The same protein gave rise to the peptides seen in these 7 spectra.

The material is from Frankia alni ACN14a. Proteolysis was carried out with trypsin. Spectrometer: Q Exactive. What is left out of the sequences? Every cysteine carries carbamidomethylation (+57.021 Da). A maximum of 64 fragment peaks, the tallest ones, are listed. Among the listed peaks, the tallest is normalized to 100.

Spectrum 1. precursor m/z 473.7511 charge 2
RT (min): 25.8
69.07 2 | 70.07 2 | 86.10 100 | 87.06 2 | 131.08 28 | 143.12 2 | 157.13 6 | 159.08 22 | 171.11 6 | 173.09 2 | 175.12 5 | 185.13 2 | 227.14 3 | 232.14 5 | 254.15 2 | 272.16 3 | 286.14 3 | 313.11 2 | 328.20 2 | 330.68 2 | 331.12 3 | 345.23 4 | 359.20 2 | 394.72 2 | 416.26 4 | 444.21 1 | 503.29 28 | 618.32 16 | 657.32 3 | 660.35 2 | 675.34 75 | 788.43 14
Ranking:
* SAIGDSALGR (0.99)
Fragment annotation: immonium L/I 86.10 | a2 131.08 | int IG-CO 143.12 | int AI-CO 157.13 | b2 159.08 | int IG 171.11 | y1 175.12 | int AI 185.13 | y2 232.14 | b3-H2O 254.15 | b3 272.16 | int IGD 286.14 | y3-NH3 328.20 | int GDSA 331.12 | y3 345.23 | y8^2 394.72 | y4 416.26 | b5 444.21 | y5 503.29 | y6 618.32 | y7 675.34 | y8 788.43

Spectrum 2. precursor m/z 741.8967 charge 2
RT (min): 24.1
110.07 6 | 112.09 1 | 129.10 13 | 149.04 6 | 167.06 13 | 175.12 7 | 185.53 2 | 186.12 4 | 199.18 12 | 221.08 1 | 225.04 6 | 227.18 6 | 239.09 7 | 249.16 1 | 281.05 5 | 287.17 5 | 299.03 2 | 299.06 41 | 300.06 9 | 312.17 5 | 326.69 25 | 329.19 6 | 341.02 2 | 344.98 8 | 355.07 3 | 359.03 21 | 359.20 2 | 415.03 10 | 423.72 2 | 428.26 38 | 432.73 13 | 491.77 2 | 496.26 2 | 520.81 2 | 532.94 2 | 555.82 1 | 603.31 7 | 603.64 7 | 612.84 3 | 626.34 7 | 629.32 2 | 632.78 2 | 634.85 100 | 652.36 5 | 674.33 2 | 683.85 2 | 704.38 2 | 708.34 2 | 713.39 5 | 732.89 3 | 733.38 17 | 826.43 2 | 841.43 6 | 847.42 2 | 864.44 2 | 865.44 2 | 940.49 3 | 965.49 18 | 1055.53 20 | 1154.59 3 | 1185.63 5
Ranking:
* VDTGKPWRDVPRG (0.99)
Fragment annotation: immonium R-NH3 112.09 | int GK 186.12 | int TGK 287.17 | y3-NH3 312.17 | y3 329.19 | y4 428.26 | y8^2 491.77 | y9^2 555.82 | b11^2 626.34 | y11^2 634.85 | y12-NH3^2 683.85 | b12^2 704.38 | parent-H2O^2 732.89 | parent-NH3^2 733.38 | b8 940.49 | y8-NH3 965.49 | b9 1055.53 | b10 1154.59

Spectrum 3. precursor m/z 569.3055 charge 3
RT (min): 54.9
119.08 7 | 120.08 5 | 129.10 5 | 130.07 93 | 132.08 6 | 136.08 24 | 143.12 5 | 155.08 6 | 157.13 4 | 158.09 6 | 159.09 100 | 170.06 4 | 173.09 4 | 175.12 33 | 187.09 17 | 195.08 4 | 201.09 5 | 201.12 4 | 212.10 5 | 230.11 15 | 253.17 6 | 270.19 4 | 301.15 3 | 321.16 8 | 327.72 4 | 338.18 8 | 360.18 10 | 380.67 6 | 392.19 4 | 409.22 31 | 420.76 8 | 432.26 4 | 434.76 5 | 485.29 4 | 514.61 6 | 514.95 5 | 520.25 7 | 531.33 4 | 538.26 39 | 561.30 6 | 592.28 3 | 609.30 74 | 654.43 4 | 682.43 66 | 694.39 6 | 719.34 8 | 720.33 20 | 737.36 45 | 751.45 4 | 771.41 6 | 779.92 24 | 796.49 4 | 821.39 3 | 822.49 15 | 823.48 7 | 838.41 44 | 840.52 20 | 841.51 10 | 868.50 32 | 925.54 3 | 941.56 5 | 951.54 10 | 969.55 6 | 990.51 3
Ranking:
* LRLADLWTQAEAYR (0.99)
Fragment annotation: immonium Y 136.08 | y1-NH3 158.09 | immonium W 159.09 | int AE-CO 173.09 | y1 175.12 | int AE 201.09 | int TQ-H2O 212.10 | int TQ 230.11 | b2-NH3 253.17 | b2 270.19 | int TQA 301.15 | y2-NH3 321.16 | y2 338.18 | y6-H2O^2 360.18 | y3-NH3 392.19 | y3 409.22 | b7^2 434.76 | y4-H2O 520.25 | y4 538.26 | y5-NH3 592.28 | y5 609.30 | a6 654.43 | b6 682.43 | y6-H2O 719.34 | y6-NH3 720.33 | y6 737.36 | y7 838.41 | b7 868.50 | a8 941.56 | b8-H2O 951.54 | b8 969.55

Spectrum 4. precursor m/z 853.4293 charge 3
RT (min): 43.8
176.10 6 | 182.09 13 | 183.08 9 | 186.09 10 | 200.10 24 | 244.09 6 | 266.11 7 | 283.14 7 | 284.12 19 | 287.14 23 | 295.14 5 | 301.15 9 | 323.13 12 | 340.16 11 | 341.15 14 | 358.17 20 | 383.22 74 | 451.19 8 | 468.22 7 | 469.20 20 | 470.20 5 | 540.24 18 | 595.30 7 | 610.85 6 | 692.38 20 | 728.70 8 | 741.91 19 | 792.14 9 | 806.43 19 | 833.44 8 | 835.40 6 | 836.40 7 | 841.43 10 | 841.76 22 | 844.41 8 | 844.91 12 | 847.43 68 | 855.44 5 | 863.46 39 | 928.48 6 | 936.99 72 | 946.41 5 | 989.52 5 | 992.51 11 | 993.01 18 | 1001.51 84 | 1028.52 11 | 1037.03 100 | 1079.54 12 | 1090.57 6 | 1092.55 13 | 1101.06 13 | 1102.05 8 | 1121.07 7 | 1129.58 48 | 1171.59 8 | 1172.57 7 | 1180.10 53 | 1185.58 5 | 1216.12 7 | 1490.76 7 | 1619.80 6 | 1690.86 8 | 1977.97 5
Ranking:
* QATGQAEFNEVYLTGVRVPDAHR (0.99)
Fragment annotation: b2-H2O 182.09 | b2-NH3 183.08 | int GQ 186.09 | b2 200.10 | int NE 244.09 | b3-H2O 283.14 | b3-NH3 284.12 | int TGQ 287.14 | b3 301.15 | b4-H2O 340.16 | b4-NH3 341.15 | b4 358.17 | y3 383.22 | b5-H2O 468.22 | b5-NH3 469.20 | b6-NH3 540.24 | y5 595.30 | y11^2 610.85 | y12^2 692.38 | y13^2 741.91 | y14^2 806.43 | y7-NH3 833.44 | parent-H2O^3 847.43 | y15^2 863.46 | y16-NH3^2 928.48 | y16^2 936.99 | y17-H2O^2 992.51 | y17-NH3^2 993.01 | y17^2 1001.51 | y18-NH3^2 1028.52 | y18^2 1037.03 | b20-H2O^2 1079.54 | y10-NH3 1090.57 | y19-NH3^2 1092.55 | y19^2 1101.06 | y20^2 1129.58 | y21-NH3^2 1171.59 | y21^2 1180.10

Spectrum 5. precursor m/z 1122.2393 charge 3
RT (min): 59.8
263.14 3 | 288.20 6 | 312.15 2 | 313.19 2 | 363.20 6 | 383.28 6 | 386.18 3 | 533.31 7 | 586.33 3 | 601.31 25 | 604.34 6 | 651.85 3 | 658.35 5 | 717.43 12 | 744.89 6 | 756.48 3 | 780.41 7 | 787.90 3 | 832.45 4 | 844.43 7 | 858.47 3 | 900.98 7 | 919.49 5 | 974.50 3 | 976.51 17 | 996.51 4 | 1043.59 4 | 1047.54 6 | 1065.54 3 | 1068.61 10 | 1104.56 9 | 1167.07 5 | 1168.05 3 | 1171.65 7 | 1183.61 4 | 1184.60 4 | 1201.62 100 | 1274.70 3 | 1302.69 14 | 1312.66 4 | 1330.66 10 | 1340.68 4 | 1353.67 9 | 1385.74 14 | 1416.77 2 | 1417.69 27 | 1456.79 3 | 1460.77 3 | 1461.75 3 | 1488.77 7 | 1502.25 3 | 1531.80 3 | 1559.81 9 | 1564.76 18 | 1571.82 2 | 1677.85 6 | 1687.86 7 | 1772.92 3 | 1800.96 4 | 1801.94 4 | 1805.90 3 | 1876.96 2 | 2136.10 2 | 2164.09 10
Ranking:
* LLRPLYTGEQMWAQLFSEPGAGSDLAGLSTR (0.99)
Fragment annotation: b5-H2O^2 288.20 | int AQL 313.19 | y3 363.20 | b3 383.28 | int WAQ 386.18 | y5 533.31 | b10^2 586.33 | y13^2 601.31 | y6 604.34 | b11^2 651.85 | y7 717.43 | b12^2 744.89 | b6 756.48 | b13^2 780.41 | y8 832.45 | b14^2 844.43 | b15^2 900.98 | y9 919.49 | y10 976.51 | b9 1043.59 | y11 1047.54 | y12 1104.56 | b10 1171.65 | y13-H2O 1183.61 | y13-NH3 1184.60 | y13 1201.62 | a11 1274.70 | b11 1302.69 | y14-H2O 1312.66 | y14 1330.66 | y15 1417.69 | a12 1460.77 | b12 1488.77 | a13 1531.80 | b13 1559.81 | y16 1564.76 | y17 1677.85 | b14 1687.86 | b15 1800.96 | y18 1805.90 | y19 1876.96 | a18 2136.10 | b18 2164.09

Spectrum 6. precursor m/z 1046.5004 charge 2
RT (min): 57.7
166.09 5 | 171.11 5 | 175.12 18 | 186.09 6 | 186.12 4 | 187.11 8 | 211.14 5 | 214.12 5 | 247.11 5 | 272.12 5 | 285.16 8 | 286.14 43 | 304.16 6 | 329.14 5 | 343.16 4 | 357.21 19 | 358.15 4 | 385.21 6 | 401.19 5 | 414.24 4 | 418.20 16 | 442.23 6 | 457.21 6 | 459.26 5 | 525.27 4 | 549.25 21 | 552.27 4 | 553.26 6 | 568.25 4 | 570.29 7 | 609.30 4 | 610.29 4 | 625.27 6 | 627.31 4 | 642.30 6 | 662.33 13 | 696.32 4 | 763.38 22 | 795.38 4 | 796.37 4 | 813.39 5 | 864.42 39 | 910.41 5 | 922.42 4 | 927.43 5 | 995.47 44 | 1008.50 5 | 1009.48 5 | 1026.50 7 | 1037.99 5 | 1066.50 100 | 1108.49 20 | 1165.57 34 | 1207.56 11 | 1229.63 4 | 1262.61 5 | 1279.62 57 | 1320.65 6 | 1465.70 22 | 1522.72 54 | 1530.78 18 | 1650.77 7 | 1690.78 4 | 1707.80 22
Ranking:
* LGDVGQGWNVAMTTLMNER (0.99)
Fragment annotation: b2 171.11 | y1 175.12 | int GQ 186.09 | int NV-CO 186.12 | int NV 214.12 | int GDV 272.12 | int VGQ 285.16 | b3 286.14 | y2 304.16 | int GDVG 329.14 | a4 357.21 | int GWN 358.15 | b4 385.21 | y3 418.20 | b5 442.23 | y4 549.25 | b6-H2O 552.27 | b6-NH3 553.26 | b6 570.29 | b7-H2O 609.30 | b7-NH3 610.29 | b7 627.31 | y5 662.33 | y6 763.38 | b8-H2O 795.38 | b8 813.39 | y7 864.42 | b9-NH3 910.41 | b9 927.43 | y8 995.47 | b10-H2O 1008.50 | b10-NH3 1009.48 | b10 1026.50 | parent-NH3^2 1037.99 | y9 1066.50 | y10 1165.57 | y11 1279.62 | y12 1465.70 | y13 1522.72 | y14 1650.77 | y15-NH3 1690.78 | y15 1707.80

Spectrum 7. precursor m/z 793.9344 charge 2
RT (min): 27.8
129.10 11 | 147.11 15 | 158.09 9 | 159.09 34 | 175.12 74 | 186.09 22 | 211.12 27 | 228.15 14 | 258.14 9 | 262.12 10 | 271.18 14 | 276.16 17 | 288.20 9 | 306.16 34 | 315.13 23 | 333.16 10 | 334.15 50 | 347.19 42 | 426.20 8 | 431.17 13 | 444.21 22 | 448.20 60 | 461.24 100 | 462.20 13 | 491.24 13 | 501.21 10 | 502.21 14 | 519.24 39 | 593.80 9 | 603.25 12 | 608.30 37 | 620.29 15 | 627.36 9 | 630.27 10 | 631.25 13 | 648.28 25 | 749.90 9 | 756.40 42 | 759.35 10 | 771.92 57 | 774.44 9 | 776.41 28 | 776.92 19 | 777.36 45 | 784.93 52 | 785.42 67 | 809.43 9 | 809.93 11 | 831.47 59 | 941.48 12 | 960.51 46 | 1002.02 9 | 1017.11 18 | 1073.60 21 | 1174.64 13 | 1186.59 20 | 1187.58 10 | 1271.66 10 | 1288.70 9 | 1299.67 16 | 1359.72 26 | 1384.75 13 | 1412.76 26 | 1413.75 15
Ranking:
* ARANTIEGGTSQILR (0.99)
Fragment annotation: y1-NH3 158.09 | y1 175.12 | b2-NH3 211.12 | b2 228.15 | y2-NH3 271.18 | y2 288.20 | b12^2 593.80 | b6 627.36 | y14-NH3^2 749.90 | b7 756.40 | y7 774.44 | parent-H2O^2 784.93 | parent-NH3^2 785.42 | y8 831.47 | y9 960.51 | y10 1073.60 | y11 1174.64 | y12-NH3 1271.66 | b13 1299.67 | y13 1359.72

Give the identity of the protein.
Acyl-CoA dehydrogenase (FRAAL0378, Q0RTP4).

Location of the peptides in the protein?
LLRPLYTGEQMWAQLFSEPGAGSDLAGLSTR (85-115), QATGQAEFNEVYLTGVRVPDAHR (176-198), LGDVGQGWNVAMTTLMNER (199-217), SAIGDSALGR (218-227), LRLADLWTQAEAYR (252-265), ARANTIEGGTSQILR (330-344), VDTGKPWRDVPRG (360-372).

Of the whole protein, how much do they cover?
Of the 372 residues in the protein, the peptides cover 125, or 34%.